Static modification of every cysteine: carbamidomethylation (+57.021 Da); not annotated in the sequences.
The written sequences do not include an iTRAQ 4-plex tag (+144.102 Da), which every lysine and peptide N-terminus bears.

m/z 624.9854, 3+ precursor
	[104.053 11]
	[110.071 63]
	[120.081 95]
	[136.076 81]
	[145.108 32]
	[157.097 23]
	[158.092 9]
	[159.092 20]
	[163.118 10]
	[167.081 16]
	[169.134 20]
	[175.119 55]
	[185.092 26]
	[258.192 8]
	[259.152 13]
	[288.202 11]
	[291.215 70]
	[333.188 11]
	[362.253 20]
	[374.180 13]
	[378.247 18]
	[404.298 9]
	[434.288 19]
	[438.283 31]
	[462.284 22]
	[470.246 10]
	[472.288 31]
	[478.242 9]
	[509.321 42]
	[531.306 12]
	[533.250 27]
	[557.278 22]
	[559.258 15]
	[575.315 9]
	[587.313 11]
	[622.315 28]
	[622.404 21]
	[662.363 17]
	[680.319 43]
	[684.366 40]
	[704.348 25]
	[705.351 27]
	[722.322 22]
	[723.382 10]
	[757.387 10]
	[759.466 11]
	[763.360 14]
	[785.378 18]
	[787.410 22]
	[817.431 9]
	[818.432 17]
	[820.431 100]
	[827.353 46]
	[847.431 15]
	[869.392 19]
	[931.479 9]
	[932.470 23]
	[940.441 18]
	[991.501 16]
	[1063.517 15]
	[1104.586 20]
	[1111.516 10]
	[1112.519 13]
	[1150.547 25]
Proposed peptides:
1) FGLCYLQYPDLSPR	0.99
Mods: only the fixed ones
Elemental formula: C84[13C]3H129N20[15N]O23S
Monoisotopic mass: 1871.9362 Da
Mass error: -1.0 ppm
Cleavages seen: 8 of 13
Protein: Ig-like V-type domain-containing protein FAM187A (Fam187a, Q9D3R5)
Position in protein: 191-204
Species: Mus musculus
Annotation: 120.081 -> immonium F | 136.076 -> immonium Y | 145.108 -> whole tag | 158.092 -> y1-NH3+ | 175.119 -> y1+ | 434.288 -> a3+ | 462.284 -> b3+ | 472.288 -> y4+ | 587.313 -> y5+ | 622.315 -> b4+ | 684.366 -> y6+ | 757.387 -> a5+ | 785.378 -> b5+ | 847.431 -> y7+

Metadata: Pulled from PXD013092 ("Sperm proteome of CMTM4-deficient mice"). The sample was sourced from Mus musculus. Experimental condition: material: sperm; itraq mix: Cmtm4 knockout and wild type. The protease used was trypsin. The experiment used Q Exactive as its mass spectrometer.